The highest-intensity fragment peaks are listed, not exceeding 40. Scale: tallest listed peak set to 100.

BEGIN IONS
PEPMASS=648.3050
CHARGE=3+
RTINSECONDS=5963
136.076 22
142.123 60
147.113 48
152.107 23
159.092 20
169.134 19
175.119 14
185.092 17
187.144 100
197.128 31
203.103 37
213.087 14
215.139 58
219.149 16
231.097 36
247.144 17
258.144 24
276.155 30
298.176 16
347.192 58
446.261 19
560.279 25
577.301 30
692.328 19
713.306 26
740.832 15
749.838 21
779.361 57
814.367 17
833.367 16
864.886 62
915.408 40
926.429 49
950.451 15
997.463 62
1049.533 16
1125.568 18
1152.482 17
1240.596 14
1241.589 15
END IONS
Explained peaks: 187.144 [a2], 997.463 [y9], 864.886 [y15++], 215.139 [b2], 347.192 [y3], 779.361 [y7], 926.429 [y8], 147.113 [y1], 915.408 [y16++], 203.103 [int TT], 231.097 [int TE], 197.128 [b2-H2O], 577.301 [y5], 276.155 [y2], 560.279 [y5-NH3], 258.144 [y2-H2O], 749.838 [y13++], 446.261 [y4], 692.328 [y6], 1125.568 [y10], 814.367 [y14++], 185.092 [int TT-H2O], 298.176 [b3-H2O], 740.832 [y13-H2O++], 1240.596 [y11], 213.087 [int TE-H2O]
Proposed sequence: LTTEEEDKAFSDMVAEK (confidence 0.99)
Calculated monoisotopic mass: 1941.8877 Da
Bond coverage: 15 of 16
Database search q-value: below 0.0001

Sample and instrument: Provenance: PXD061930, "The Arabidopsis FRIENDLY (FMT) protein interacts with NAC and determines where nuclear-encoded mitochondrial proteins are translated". Sample origin: Arabidopsis thaliana. The sample: material: seedlings; time: 8 days growth, 6 h biotin labelling; medium: liquid medium; extract: streptavidin-purified biotinylated proteins, on-bead trypsin digest. Enzyme used for proteolysis: trypsin. These spectra were measured on Q Exactive Plus.